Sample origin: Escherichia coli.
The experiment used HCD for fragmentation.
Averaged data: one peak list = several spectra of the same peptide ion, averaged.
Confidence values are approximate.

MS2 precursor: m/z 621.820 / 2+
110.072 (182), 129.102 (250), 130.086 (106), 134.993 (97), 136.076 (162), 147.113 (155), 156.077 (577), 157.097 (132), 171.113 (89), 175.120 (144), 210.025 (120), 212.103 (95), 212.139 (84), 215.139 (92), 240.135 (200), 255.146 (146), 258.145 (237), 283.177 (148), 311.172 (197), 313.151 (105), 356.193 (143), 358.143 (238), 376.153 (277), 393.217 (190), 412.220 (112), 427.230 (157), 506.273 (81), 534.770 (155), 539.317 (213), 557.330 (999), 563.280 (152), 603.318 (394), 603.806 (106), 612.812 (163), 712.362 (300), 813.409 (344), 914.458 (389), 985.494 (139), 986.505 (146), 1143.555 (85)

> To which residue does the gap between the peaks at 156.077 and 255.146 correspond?
Gap 99.069: valine (V), residue mass 99.068.

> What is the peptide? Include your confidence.
VGTATTGDIATVH
Posterior probability: 99%

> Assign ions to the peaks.
| m/z | ion |
|---|---|
| 156.077 | y1 |
| 255.146 | y2 |
| 356.193 | y3 |
| 427.230 | y4 |
| 712.362 | y7 |
| 813.409 | y8 |
| 914.458 | y9 |
| 985.494 | y10 |
| 1143.555 | y12 |
| 157.097 | b2 |
| 258.145 | b3 |
| 534.770 | y11-H2O++ |
| 563.280 | y12-H2O++ |
| 240.135 | b3-H2O |
| 311.172 | b4-H2O |
| 412.220 | b5-H2O |
| 129.102 | a2 |
| 612.812 | parent-H2O++ |
| 110.072 | imm H |
| 986.505 | y10 13C |